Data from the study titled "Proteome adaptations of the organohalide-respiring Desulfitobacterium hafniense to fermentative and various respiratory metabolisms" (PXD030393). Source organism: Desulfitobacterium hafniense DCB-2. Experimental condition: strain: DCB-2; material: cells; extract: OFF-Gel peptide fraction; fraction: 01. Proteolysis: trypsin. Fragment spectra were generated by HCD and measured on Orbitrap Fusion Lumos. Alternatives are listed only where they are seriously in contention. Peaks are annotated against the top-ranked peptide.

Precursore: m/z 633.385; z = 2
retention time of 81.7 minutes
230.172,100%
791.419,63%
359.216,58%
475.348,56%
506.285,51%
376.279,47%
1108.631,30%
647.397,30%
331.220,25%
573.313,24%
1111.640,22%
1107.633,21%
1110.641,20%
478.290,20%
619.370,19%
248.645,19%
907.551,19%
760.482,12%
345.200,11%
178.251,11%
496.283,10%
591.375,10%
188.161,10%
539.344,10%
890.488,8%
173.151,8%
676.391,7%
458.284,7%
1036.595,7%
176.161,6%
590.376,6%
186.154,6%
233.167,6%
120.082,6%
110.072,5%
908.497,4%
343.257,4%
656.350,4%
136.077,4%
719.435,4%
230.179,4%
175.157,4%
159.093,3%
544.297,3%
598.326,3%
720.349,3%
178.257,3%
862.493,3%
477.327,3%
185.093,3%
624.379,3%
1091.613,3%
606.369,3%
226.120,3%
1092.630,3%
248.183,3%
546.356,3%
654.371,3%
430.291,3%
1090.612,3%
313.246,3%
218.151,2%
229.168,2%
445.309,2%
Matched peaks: {"376.279": "y1+", "475.348": "y2+", "590.376": "y3+", "647.397": "y4+", "760.482": "y5+", "907.551": "y6+", "359.216": "b1+", "506.285": "b2+", "619.370": "b3+", "676.391": "b4+", "791.419": "b5+", "890.488": "b6+", "331.220": "a1+", "478.290": "a2+", "591.375": "a3+", "862.493": "a6+", "624.379": "precursor-H2O++", "120.082": "imm. F", "230.172": "intact tag"}
Proposed peptides:
1) (tmt)-EFIGDVK(tmt) (confidence 99%)
Mods: a TMT 6/10/11-plex tag on the N-terminus and a TMT 6/10/11-plex tag on K7
Monoisotopic mass: 1264.7433 Da
Matched intensity: 63%
Cleavages seen: 6 of 6
Species: Desulfitobacterium hafniense
Neutral mass: 1264.755 Da
Residues whose order the peaks leave open: none